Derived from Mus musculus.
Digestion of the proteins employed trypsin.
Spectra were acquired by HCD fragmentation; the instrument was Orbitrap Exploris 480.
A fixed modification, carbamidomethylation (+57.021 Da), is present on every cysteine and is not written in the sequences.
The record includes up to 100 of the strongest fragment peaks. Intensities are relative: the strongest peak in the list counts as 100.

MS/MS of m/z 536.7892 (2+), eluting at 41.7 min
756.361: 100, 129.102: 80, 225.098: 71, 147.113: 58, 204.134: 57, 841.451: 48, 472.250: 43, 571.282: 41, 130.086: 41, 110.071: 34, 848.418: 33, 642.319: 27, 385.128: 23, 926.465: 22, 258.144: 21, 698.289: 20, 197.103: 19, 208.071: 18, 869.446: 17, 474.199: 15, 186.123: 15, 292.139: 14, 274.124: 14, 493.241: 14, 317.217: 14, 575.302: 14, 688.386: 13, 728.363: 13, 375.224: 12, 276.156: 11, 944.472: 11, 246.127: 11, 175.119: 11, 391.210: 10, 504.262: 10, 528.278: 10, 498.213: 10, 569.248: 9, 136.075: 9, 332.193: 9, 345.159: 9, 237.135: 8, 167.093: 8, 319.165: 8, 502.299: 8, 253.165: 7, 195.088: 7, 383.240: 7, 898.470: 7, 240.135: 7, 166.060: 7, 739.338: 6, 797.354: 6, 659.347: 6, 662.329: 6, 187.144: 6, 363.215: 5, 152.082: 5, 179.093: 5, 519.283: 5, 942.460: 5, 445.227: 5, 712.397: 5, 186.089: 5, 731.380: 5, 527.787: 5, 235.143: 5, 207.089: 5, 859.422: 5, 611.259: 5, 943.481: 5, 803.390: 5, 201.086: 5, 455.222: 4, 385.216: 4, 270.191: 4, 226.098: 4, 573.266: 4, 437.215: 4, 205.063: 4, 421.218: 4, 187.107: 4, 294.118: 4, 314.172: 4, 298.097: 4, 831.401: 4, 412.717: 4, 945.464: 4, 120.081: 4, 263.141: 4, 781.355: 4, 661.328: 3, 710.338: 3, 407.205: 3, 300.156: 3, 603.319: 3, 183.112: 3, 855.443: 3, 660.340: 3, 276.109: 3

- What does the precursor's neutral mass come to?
  With 1.00728 as the proton mass, (m/z − 1.00728) × 2 = 1071.564 Da.

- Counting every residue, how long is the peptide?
  10 residues long.

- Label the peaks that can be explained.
  147.113: y1 +K, 204.134: y2 +G, 317.217: y3 +L, 502.299: y5 +AN, 803.390: y8 +DAD, 270.191: b2 +LR, 385.216: b3 +D, 571.282: b5 +AD, 642.319: b6 +A, 756.361: b7 +N, 869.446: b8 +L, 926.465: b9 +G, 129.102: y1-H2O, 130.086: y1-NH3, 186.123: y2-H2O, 187.107: y2-NH3, 942.460: y9-NH3, 253.165: b2-NH3, 739.338: b7-NH3, 455.222: b9-NH3(2+), 728.363: a7, 841.451: a8, 898.470: a9, 527.787: p-H2O(2+), 528.278: p-NH3(2+)

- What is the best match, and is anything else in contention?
  LRDADANLGK (confidence 0.99)
Further peaks fit a co-eluting peptide: SHCIAEVEK (2+, m/z 536.76): 225.098: b2, 276.156: y2, 375.224: y3, 385.128: b3, 498.213: b4, 504.262: y4, 569.248: b5, 575.302: y5, 688.386: y6, 698.289: b6, 797.354: b7, 848.418: y7